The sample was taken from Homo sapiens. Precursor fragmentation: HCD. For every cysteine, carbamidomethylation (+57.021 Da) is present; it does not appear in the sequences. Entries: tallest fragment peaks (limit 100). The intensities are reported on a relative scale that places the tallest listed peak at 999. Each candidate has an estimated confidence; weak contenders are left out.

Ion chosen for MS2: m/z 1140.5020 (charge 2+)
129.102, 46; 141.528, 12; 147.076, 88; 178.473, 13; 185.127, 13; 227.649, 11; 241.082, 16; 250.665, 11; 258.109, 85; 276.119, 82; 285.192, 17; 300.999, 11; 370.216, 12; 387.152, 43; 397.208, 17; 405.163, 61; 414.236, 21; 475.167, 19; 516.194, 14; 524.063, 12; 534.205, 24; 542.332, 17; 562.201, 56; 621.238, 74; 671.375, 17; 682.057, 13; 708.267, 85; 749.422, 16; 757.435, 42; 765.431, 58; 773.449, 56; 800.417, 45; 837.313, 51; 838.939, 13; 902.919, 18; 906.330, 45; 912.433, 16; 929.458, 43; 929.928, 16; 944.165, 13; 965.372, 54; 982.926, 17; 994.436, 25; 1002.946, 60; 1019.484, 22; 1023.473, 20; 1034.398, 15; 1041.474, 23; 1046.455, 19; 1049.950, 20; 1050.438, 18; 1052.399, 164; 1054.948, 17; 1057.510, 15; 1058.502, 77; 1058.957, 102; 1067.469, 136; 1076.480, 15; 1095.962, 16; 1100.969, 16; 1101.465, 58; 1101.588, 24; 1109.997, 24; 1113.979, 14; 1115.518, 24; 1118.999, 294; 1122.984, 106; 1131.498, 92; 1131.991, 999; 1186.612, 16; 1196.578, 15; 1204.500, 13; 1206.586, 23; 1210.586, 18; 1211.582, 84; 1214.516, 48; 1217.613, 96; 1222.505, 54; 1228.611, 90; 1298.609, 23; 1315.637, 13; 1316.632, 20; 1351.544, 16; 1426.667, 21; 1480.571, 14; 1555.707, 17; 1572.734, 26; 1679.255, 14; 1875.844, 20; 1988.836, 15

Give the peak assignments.
147.076 is y1+, 276.119 is y2+, 405.163 is y3+, 534.205 is y4+, 621.238 is y5+, 708.267 is y6+, 837.313 is y7+, 965.372 is y8+, 1052.399 is y9+, 1222.505 is y11+, 1351.544 is y12+, 1480.571 is y13+, 1054.948 is y18++, 285.192 is b2+, 414.236 is b3+, 542.332 is b4+, 671.375 is b5+, 800.417 is b6+, 929.458 is b7+, 1058.502 is b8+, 1115.518 is b9+, 1228.611 is b10+, 1315.637 is b11+, 1572.734 is b13+, 1875.844 is b16+, 1002.946 is b17++, 1067.469 is b18++, 258.109 is y2-H2O+, 387.152 is y3-H2O+, 516.194 is y4-H2O+, 1034.398 is y9-H2O+, 1204.500 is y11-H2O+, 1046.455 is y18-NH3++, 397.208 is b3-NH3+, 912.433 is b7-NH3+, 1041.474 is b8-NH3+, 1210.586 is b10-H2O+, 1211.582 is b10-NH3+, 1298.609 is b11-NH3+, 1426.667 is b12-NH3+, 1555.707 is b13-NH3+, 929.928 is b16-NH3++, 994.436 is b17-NH3++, 1058.957 is b18-NH3++, 1131.498 is prec-H2O++, 1131.991 is prec-NH3++, 475.167 is internal-SEEE, 1316.632 is b11+ iso1

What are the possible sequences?
(carb)-KLEKEEEEGISQESSEEEQ (confidence 0.99)

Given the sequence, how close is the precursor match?
Using the theoretical m/z of 1140.5035, one obtains an error of -1.3 ppm.

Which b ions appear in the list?
b2, b3, b4, b5, b6, b7, b8, b9, b10, b11, b13, b16, b17 and b18.

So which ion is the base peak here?
What appears at m/z 1131.991 is prec-NH3++, namely the whole peptide after loss of ammonia.

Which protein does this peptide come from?
High mobility group protein HMG-I/HMG-Y (HMGA1, P17096), residues 89 to 107.